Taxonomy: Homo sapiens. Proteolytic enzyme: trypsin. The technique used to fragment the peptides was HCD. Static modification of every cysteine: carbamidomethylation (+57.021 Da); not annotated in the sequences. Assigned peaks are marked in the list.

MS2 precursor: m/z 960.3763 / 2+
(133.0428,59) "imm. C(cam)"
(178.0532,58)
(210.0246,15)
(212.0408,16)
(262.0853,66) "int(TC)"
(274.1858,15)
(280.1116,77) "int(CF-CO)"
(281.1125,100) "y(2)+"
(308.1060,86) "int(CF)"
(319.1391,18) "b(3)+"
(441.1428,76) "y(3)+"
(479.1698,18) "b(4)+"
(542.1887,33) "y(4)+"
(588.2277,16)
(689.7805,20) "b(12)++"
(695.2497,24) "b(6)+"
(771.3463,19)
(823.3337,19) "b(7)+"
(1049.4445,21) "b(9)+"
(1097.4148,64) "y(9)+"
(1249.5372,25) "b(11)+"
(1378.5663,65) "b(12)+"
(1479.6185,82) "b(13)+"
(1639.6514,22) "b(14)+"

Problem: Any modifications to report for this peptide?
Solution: No, nothing to report.

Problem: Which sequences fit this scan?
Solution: GFNCESKPEAEETCFD (99%)